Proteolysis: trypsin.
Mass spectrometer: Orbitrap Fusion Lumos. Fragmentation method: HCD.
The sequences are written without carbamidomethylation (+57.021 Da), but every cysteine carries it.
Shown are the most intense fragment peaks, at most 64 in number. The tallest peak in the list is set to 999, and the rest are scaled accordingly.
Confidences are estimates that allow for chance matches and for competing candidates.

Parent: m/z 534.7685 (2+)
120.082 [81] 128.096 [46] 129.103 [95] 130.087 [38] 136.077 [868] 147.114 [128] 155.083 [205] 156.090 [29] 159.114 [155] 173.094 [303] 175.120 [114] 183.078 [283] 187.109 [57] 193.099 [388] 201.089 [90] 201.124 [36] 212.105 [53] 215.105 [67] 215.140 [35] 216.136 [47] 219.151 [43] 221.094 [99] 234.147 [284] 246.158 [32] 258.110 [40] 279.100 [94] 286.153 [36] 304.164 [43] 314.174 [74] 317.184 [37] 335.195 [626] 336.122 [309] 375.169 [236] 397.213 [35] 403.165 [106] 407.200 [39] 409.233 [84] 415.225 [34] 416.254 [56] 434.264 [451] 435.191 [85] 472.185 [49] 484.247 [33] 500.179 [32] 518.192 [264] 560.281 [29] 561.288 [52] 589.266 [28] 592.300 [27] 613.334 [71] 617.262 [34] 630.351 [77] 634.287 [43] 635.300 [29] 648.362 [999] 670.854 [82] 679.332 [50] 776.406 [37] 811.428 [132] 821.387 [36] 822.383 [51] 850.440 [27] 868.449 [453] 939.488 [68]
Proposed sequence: EAGYDVVTSK (confidence 0.99)
Elemental formula: C46H73N11O18
Error: +8.4 ppm
Bond coverage: 8 of 9
Neutral mass: 1067.522 Da
Order not shown by the fragments: D5-V6
Peak annotations:
- 648.362: y6
- 136.077: immonium Y
- 335.195: y3
- 868.449: y8
- 434.264: y4
- 193.099: internal GY-CO
- 336.122: internal GYD
- 173.094: a2
- 234.147: y2
- 183.078: b2-H2O
- 518.192: b5-H2O
- 811.428: y7
- 147.114: y1
- 403.165: b4-H2O
- 221.094: internal GY
- 129.103: y1-H2O
- 279.100: internal YD
- 201.089: b2
- 435.191: internal GYDV
- 630.351: y6-H2O
- 314.174: internal DVV
- 939.488: y9
- 215.105: internal DV
- 187.109: internal DV-CO
- 416.254: y4-H2O
- 216.136: y2-H2O
- 258.110: b3
- 130.087: y1-NH3
- 317.184: y3-H2O
- 201.124: internal VT
- 397.213: y7-H2O^2
- 415.225: internal DVVT
- 617.262: b6-H2O
- 850.440: y8-H2O